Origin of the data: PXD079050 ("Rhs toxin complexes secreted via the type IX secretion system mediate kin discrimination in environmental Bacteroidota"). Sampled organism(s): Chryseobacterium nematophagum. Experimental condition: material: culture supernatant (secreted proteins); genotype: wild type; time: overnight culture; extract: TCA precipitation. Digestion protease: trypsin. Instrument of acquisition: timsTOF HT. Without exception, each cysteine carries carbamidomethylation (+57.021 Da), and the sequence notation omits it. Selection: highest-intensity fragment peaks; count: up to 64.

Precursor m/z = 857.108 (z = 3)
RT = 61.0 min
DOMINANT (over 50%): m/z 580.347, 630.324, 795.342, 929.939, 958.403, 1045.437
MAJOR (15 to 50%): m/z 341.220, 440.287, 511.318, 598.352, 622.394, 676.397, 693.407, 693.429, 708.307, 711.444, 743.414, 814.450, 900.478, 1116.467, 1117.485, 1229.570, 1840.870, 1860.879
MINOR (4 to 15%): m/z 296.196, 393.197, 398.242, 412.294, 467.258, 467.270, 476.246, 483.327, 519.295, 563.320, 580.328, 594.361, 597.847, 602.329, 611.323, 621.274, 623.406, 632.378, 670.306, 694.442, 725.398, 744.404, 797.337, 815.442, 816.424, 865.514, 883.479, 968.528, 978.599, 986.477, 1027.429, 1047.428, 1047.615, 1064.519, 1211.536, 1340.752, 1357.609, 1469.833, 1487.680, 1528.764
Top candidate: IINVASIPGLSFQLASYSSNNSMR - very high, 99%
Modifications: none | Bond coverage: 16 of 23 | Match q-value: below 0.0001 | Organism: Chryseobacterium nematophagum | Order taken from the database: I1-N3, P8-G9, S11-F12, S22-R24
Peak assignments:
341.220 b3
393.197 y3
398.242 int. INVA
412.294 a4
440.287 b4
476.246 int. LSFQ
483.327 a5
511.318 b5
580.347 b6-H2O
598.352 b6
621.274 y5
630.324 int. PGLSFQ
670.306 y12-H2O(2+)
693.429 b7-H2O
708.307 y6
711.444 b7
795.342 y7
865.514 b9
929.939 y17(2+)
958.403 y8
978.599 b10
986.477 y18(2+)
1027.429 y9-H2O
1045.437 y9
1047.615 b11-H2O
1116.467 y10
1211.536 y11-H2O
1229.570 y11
1340.752 b13
1357.609 y12
1487.680 y13-NH3
1840.870 y17-H2O